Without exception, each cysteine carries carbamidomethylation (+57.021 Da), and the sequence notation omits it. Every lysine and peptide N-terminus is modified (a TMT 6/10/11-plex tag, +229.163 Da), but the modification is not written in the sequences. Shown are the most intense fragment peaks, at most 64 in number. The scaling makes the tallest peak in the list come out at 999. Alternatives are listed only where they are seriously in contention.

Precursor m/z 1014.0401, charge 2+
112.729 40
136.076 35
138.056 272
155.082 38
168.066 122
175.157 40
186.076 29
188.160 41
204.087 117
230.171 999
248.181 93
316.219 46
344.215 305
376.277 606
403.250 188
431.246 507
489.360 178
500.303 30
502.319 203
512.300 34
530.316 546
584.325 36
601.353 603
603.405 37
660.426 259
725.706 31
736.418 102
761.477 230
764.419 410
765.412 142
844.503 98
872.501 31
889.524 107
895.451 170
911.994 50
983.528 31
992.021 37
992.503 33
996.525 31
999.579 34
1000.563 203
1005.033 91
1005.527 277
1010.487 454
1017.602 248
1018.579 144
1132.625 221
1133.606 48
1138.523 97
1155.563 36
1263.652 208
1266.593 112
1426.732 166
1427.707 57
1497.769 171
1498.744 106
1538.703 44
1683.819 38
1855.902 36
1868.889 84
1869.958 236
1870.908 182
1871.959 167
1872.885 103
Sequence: NSVAYMDQQTGNLK, probability 99%
PTMs: only the fixed ones
Chemical formula: C81[13C]8H145N21[15N]2O28S
Monoisotopic mass: 2026.0559 Da
Precursor error: +4.8 ppm
Explained intensity: 76%
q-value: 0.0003
Protein: Collagen alpha-1(I) chain (COL1A1, P02452)
Taxon: Homo sapiens
Observed mass: 2026.066 Da
Stretches of unproven order: none
Ion assignments:
ion	m/z
immonium Y	136.076
intact tag	230.171
a1+	316.219
b1+	344.215
y1+	376.277
a2+	403.250
b2+	431.246
y2+	489.360
y7-H2O++	500.303
a3+	502.319
b3-H2O+	512.300
b3+	530.316
b4-NH3+	584.325
b4+	601.353
y3+	603.405
y4+	660.426
a5+	736.418
y5+	761.477
b5+	764.419
y6-NH3+	872.501
y6+	889.524
b6+	895.451
y7-H2O+	999.579
y7-NH3+	1000.563
prec-H2O++	1005.033
prec-NH3++	1005.527
b7+	1010.487
y7+	1017.602
y8+	1132.625
b8+	1138.523
y9+	1263.652
b9+	1266.593
y10+	1426.732
y11+	1497.769
b12+	1538.703

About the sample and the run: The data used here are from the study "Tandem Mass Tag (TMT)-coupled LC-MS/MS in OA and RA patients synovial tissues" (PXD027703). Species of origin: Homo sapiens. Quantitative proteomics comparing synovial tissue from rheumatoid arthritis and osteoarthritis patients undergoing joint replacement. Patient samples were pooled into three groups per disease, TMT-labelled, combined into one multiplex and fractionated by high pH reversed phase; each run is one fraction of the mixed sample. Conditions of this sample: run type: fraction series; material: synovial tissue; mixed groups: rheumatoid arthritis pools and osteoarthritis pools; extract: high pH reversed-phase peptide fraction. Peptides were generated by digestion with trypsin. Acquired on Q Exactive with HCD.